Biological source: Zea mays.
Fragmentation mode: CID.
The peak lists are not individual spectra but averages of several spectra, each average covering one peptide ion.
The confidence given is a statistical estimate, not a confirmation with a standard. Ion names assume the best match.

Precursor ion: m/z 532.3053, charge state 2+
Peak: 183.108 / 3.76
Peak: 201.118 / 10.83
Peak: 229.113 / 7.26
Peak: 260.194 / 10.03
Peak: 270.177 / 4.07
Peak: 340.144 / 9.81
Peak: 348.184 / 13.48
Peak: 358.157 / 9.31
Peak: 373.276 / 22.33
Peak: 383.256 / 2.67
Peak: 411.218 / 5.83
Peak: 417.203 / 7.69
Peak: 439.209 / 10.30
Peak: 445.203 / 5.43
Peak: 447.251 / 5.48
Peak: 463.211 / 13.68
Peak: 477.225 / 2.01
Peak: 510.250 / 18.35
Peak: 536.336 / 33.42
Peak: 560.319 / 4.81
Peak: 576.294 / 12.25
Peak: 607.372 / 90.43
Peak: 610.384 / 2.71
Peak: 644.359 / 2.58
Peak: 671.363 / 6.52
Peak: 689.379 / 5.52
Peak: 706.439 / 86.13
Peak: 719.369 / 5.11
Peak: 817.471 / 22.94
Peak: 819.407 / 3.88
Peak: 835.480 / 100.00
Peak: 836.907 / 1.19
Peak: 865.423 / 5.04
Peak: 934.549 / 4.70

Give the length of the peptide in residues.
9 residues.

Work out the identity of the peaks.
201.118 a2, 229.113 b2, 260.194 y2, 340.144 b3-H2O, 348.184 AYL internal, 358.157 b3, 373.276 y3, 439.209 b4-H2O, 447.251 VAYL internal, 463.211 EVAY internal, 510.250 b5-H2O, 536.336 y4, 607.372 y5, 706.439 y6, 817.471 y7-H2O, 835.480 y7, 934.549 y8

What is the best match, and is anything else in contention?
EVEVAYLLK
ID confidence: very high, 99%
Close rivals: n/a

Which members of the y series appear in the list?
y2, y3, y4, y5, y6, y7 and y8.